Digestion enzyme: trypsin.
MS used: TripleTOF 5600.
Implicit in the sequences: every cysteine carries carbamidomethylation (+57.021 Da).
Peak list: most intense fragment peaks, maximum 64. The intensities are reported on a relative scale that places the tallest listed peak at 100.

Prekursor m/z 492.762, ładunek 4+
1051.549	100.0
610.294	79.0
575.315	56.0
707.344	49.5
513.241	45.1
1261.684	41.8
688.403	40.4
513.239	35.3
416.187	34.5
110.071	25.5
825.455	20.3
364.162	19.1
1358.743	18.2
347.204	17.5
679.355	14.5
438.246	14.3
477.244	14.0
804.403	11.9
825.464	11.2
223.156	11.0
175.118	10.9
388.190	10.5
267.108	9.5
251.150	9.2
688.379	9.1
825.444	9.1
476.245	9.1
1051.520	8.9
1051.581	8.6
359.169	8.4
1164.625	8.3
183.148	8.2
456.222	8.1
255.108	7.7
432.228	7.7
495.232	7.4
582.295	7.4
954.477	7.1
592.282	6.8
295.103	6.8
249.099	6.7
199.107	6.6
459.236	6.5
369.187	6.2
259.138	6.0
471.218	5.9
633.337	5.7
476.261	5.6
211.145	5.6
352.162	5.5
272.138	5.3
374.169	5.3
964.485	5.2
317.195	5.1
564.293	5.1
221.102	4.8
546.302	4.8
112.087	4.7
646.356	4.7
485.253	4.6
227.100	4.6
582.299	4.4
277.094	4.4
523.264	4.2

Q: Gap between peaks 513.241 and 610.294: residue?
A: A gap of 97.053 fits proline (P), residue mass 97.053.

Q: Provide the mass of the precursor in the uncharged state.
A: The expression (m/z − 1.00728) × 4 evaluates to 1967.019 Da.

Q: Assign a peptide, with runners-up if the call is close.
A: GSDRPPPPLPEHIVEATR, very high, 99%

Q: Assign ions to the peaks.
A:
110.071 imm. H
112.087 imm. R-17
175.118 y1
183.148 internal PL-28
199.107 internal PE-28
211.145 internal PL
223.156 internal HI-28
227.100 internal PE
249.099 internal EH-18
251.150 internal HI
259.138 y2-17
267.108 internal EH
272.138 internal DR
347.204 y3
359.169 internal SDR
364.162 internal PEH
369.187 internal DRP
388.190 a4
416.187 b4
456.222 internal SDRP
459.236 b9^2
476.245 y4
477.244 internal LPEH
495.232 b5-18
513.241 b5
575.315 y5
582.299 a6
592.282 b6-18
610.294 b6
679.355 a7
688.403 y6
707.344 b7
804.403 b8
825.455 y7
1051.549 y9
1164.625 y10
1261.684 y11
1358.743 y12

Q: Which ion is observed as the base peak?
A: Assignment for m/z 1051.549: y9, i.e. the last 9 residues (PEHIVEATR), charge 1+.